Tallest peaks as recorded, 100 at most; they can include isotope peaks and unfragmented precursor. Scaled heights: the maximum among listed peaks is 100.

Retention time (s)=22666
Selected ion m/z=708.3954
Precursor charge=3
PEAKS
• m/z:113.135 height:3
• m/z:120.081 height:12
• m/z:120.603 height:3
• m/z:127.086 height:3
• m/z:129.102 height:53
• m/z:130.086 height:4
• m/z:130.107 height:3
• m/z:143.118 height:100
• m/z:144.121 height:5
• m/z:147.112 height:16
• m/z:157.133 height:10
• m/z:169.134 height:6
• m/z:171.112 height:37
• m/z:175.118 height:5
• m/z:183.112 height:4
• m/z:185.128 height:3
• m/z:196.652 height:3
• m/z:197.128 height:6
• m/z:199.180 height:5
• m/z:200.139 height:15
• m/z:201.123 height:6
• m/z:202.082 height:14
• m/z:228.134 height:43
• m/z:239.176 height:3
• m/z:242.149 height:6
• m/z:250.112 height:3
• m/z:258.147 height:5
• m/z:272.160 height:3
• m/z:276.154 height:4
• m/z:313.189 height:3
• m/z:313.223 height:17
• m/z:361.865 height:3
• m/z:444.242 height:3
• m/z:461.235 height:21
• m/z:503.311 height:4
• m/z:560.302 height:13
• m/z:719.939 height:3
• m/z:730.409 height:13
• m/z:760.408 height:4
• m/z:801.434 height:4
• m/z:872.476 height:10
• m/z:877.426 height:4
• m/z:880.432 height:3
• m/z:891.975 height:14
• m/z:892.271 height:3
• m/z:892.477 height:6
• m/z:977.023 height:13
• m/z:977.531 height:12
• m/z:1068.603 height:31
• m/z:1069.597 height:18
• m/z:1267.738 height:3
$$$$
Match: GLGLDETGLAKPVAAGLVGQEK [99%]
Molecular formula: C93H159N25O31 | Theoretical neutral mass: 2122.1634 Da | Matched intensity: 85% | Protein: RuvB-like helicase (TRIADDRAFT_50758, B3S640) | Protein positions: 23-44 | Measured neutral mass: 2122.164 Da
Peak labels: {"143.118": "a2", "129.102": "y1-H2O", "228.134": "b3", "171.112": "b2", "1068.603": "y11", "461.235": "y4", "1069.597": "y11 isotope", "313.223": "internal LAK", "147.112": "y1", "200.139": "a3", "891.975": "y18++", "977.023": "y20++", "730.409": "y7", "560.302": "y5", "977.531": "y20++ isotope", "872.476": "y9", "157.133": "internal LA-CO", "169.134": "internal PV-CO", "197.128": "internal PV", "892.477": "y18++ isotope", "242.149": "internal GLA", "258.147": "y2-H2O", "144.121": "a2 isotope", "130.086": "y1-NH3", "276.154": "y2", "801.434": "y8", "1267.738": "y13", "272.160": "internal TGL", "130.107": "y1-H2O isotope", "185.128": "internal LA", "313.189": "internal AAGL"}

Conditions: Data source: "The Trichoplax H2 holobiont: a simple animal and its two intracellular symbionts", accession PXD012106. Sample: Trichoplax sp. H2. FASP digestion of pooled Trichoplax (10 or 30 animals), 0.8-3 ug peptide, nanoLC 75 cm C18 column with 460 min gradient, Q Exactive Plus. Sample details: material: whole animals. The proteins were cleaved with trypsin. For these spectra the fragmentation method was HCD.